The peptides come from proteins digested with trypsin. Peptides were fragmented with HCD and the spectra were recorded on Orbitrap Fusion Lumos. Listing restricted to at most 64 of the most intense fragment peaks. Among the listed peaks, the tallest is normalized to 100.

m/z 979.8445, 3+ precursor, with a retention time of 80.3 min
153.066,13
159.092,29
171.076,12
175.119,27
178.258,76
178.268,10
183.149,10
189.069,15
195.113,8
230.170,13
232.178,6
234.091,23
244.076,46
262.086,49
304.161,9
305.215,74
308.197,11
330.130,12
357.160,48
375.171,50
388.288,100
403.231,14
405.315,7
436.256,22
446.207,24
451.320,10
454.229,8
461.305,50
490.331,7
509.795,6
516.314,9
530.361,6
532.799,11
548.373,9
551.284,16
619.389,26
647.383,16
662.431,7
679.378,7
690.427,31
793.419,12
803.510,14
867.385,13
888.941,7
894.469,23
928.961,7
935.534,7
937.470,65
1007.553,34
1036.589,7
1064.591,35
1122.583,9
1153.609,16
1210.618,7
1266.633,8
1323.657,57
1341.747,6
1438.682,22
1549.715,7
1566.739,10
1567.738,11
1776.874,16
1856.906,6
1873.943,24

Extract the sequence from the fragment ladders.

Converting the precursor at m/z 979.8445 (3+) to neutral mass gives 2936.512 Da.

y-ion series, C-terminus onward, starting at 19.018 (water plus a proton):
y1 175.119: +156.101 = R
y2 304.161: +129.042 = E
y3 403.231: +99.070 = V
y4 516.314: +113.083 = L/I
y5 679.378: +163.064 = Y
y6 793.419: +114.041 = N
y7 894.469: +101.050 = T
y8 1007.553: +113.084 = L/I
y9 1122.583: +115.030 = D
y11 1266.633: +144.050 = a gap that fits G + S (order open)
y12 1323.657: +57.024 = G
y13 1438.682: +115.025 = D
y14 1566.739: +128.057 = Q
y16 1776.874: +210.135 = a gap that fits L/I + P (order open)
y17 1873.943: +97.069 = P
Going from the last y ion to the whole peptide (MH+): 1063.58 = an open gap

b ladder as read from the N-terminus, with a proton (1.007) as the base:
b2 262.086: +261.079 = a gap that fits C(+57.02) + T, or M(+15.99) + N (order open)
b3 375.171: +113.085 = L/I
b4 446.207: +71.036 = A
b6 1064.591: +618.384 = a gap that fits K(+304.21) + W (order open)

So far the sequence reads <gap 261.079>LA<gap 618.384>P<gap 210.135>QDG<gap 144.050>DLTNYLVER, with masses in place of the unread parts. Any L could be I.

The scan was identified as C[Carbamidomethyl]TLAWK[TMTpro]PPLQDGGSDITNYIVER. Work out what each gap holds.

261.079 Da is C[Carbamidomethyl]T, whose residues add up to 261.078.
618.384 Da is WK[TMTpro], whose residues add up to 618.381.
210.135 Da is PL, whose residues add up to 210.137.
144.050 Da is GS, whose residues add up to 144.053.
Peptide mass: 2936.503 Da (calculated).

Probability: 99%
Annotated peaks: 159.092 is immonium W, 175.119 is y1, 195.113 is PP internal, 234.091 is a2, 244.076 is b2-H2O, 262.086 is b2, 304.161 is y2, 305.215 is intact tag, 308.197 is PPL internal, 357.160 is b3-H2O, 375.171 is b3, 403.231 is y3, 436.256 is PPLQ internal, 446.207 is b4, 454.229 is PLQD internal, 516.314 is y4, 530.361 is K[TMTpro]P internal, 532.799 is b6^2, 551.284 is PPLQD internal, 619.389 is WK[TMTpro] internal, 679.378 is y5, 690.427 is AWK[TMTpro] internal, 793.419 is y6, 803.510 is LAWK[TMTpro] internal, 888.941 is y16^2, 894.469 is y7, 928.961 is y17-NH3^2, 937.470 is y17^2, 1007.553 is y8, 1036.589 is a6, 1064.591 is b6, 1122.583 is y9, 1266.633 is y11, 1323.657 is y12, 1438.682 is y13, 1549.715 is y14-NH3, 1566.739 is y14, 1567.738 is y14 iso1, 1776.874 is y16, 1856.906 is y17-NH3, 1873.943 is y17